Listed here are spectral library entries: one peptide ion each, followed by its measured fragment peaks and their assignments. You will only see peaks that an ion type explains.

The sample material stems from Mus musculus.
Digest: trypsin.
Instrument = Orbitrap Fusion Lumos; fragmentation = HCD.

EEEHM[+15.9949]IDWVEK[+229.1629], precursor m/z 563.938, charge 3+
159.09 344 W immonium
201.12 23 int(ID-28)
229.12 10 int(ID)
230.17 119 intact tag
231.10 17 a2
241.08 28 b2-18
244.16 45 y2-18^2
249.10 19 int(EH-18)
267.11 26 int(EH)
274.12 25 int(DW-28)
285.10 23 int(HM[+15.9949])
302.11 20 int(DW)
376.15 18 int(M[+15.9949]ID)
376.28 406 y1
396.13 11 int(EHM[+15.9949]-18)
414.14 22 int(EHM[+15.9949])
487.31 142 y2-18
497.20 35 a4
505.32 999 y2
507.18 158 b4-18
513.21 41 int(HM[+15.9949]ID)
525.19 82 b4
604.39 234 y3
608.23 47 b5-64
654.22 122 b5-18
672.23 102 b5
721.31 14 b6-64
757.32 15 a6
767.30 41 b6-18
785.31 38 b6
790.47 43 y4
836.34 122 b7-64
882.33 165 b7-18
900.34 182 b7
905.49 13 y5
1022.42 29 b8-64
1058.42 25 a8
1086.42 32 b8
Reliability: 99%

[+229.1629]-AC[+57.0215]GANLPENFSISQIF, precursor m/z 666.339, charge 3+
120.08 264 F immonium
166.09 95 y1
230.17 139 intact tag
273.21 17 a1
279.17 20 y2
301.21 33 b1
329.18 31 int(ISQ)
341.15 200 int(PEN)
461.24 44 b2
488.21 70 int(PENF)
518.26 175 b3
561.30 70 a4
575.25 46 int(PENFS)
589.30 255 b4
675.34 137 a5
688.33 23 int(PENFSI)
703.34 999 b5
788.43 134 a6
799.40 23 b6-17
816.42 691 b6
1042.52 74 b8
1156.56 56 b9
1303.63 21 b10
1372.65 32 b11-18
Reliability: 99%